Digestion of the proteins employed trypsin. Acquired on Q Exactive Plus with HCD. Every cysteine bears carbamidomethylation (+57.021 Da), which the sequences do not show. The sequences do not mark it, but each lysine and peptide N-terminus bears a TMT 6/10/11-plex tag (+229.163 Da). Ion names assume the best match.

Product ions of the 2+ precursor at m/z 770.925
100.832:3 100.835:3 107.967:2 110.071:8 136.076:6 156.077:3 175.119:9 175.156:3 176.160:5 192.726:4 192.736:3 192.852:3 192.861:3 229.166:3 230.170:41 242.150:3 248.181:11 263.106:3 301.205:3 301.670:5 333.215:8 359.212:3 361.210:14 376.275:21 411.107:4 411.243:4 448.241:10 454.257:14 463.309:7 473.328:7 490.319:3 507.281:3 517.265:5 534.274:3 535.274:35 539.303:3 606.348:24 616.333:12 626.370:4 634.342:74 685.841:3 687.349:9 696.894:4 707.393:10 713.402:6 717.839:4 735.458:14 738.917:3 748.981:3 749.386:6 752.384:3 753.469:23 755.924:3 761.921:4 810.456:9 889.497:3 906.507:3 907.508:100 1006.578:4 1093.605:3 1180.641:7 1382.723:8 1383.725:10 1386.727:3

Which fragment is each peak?
y1 +K (376.275) | y2 +S (463.309) | y3 +Y (626.370) | y4 +S (713.402) | y5 +P (810.456) | y6 +P (907.508) | y6²⁺ (454.257) | y7 +V (1006.578) | y8 +S (1093.605) | y9 +S (1180.641) | b1 +M (361.210) | b2 +S (448.241) | b3 +S (535.274) | b4 +V (634.342) | y6-H2O (889.497) | b3-H2O (517.265) | b4-H2O (616.333) | a1 (333.215) | a3 (507.281) | a4 (606.348) | p-H2O²⁺ (761.921) | imm. Y (136.076) | intact tag (230.170)

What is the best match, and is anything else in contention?
#1 MSSVPPSYSK: 0.99